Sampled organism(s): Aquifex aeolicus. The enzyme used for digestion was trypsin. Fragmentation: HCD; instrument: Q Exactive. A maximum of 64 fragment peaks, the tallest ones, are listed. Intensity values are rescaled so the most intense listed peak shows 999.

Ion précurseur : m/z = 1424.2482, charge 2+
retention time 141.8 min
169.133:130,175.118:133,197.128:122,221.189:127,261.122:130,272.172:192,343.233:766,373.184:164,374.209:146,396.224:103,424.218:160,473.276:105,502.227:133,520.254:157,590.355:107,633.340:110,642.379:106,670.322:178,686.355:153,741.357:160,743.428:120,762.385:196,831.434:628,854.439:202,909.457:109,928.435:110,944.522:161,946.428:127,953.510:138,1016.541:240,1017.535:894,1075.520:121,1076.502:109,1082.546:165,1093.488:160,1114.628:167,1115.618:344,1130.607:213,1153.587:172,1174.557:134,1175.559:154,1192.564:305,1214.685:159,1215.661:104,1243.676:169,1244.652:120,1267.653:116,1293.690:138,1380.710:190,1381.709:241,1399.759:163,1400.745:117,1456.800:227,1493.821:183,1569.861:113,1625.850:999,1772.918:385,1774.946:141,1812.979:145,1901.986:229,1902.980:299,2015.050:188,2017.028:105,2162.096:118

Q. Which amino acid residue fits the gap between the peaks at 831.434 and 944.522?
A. With a residue mass of 113.084, leucine or isoleucine (L/I) matches the gap of 113.088.

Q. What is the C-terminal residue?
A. Arginine, written R.

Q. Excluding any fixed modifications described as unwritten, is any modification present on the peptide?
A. No, nothing to report.

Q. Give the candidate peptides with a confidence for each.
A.
* ELAPFGAFLEFPEGVEGLLPFSEVPR (very likely)

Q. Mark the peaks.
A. y1 (175.118), y2 (272.172), y7 (831.434), y8 (944.522), y10 (1114.628), y11 (1243.676), y13 (1399.759), y15 (1625.850), y16 (1772.918), y17 (1901.986), y18 (2015.050), y19 (2162.096), y23 2+ (1267.653), b7 (686.355), b19 (2017.028), internal PFGAF (520.254), internal PFGAFL (633.340), y17 M+1 (1902.980)

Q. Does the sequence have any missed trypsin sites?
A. Zero.

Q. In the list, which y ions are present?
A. y1, y2, y7, y8, y10, y11, y13, y15, y16, y17, y18, y19 and y23.